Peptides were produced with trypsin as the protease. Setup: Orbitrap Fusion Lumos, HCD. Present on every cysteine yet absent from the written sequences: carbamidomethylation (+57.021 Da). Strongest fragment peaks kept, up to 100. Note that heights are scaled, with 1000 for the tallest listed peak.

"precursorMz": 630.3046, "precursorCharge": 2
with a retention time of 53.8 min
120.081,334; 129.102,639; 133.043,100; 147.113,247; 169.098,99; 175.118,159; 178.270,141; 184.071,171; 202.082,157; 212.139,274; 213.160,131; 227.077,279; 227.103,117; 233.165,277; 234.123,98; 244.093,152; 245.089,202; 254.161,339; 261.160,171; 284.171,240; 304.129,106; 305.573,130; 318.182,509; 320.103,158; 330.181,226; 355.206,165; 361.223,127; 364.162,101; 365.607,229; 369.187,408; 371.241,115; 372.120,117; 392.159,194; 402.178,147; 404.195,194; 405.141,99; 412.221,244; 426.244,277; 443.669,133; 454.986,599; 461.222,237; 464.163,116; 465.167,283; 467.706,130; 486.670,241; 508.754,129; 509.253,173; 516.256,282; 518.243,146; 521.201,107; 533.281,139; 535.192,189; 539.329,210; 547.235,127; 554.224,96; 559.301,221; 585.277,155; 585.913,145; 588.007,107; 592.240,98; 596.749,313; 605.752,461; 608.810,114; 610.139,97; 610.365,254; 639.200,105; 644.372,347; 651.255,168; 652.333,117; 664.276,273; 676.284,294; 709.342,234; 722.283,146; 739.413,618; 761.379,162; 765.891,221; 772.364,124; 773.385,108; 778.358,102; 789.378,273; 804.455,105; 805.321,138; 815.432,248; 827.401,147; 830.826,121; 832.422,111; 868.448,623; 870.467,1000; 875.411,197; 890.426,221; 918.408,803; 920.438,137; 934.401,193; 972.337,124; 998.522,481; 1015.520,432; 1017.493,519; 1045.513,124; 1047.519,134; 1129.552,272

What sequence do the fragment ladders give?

At charge 2+, a precursor m/z of 630.3046 gives a neutral mass of 1258.595 Da.

In the y series, reading runs from the C-terminus and begins at water plus a proton (19.018):
y1 147.113: +128.095 = K
y2 284.171: +137.058 = H
y3 355.206: +71.035 = A
y4 426.244: +71.038 = A
y5 539.329: +113.085 = L/I
y6 610.365: +71.036 = A
y7 739.413: +129.048 = E
y8 868.448: +129.035 = E
y9 1015.520: +147.072 = F
y10 1129.552: +114.032 = N
From the end of the y ladder to the whole peptide (MH+): 130.05 = S with the terminal +43.01

b ions read from the N-terminal end; the starting point is a proton (1.007):
b2 245.089: +244.082 = possibly D + E, or M(+15.99) + P (order not shown)
b3 392.159: +147.070 = F
b4 521.201: +129.042 = E

Record: peptide (+43.01)-SNFEEALAAHK, matched; mass 1258.594 Da, calculated. Caveat: nothing in these steps tells L from I.

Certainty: highly likely
Fragment matches:
y1: 147.113
y2: 284.171
y3: 355.206
y4: 426.244
y5: 539.329
y6: 610.365
y7: 739.413
y8: 868.448
y9: 1015.520
y10: 1129.552
b2: 245.089
b3: 392.159
b4: 521.201
y1-H2O: 129.102
b2-H2O: 227.077
a3: 364.162
F immonium: 120.081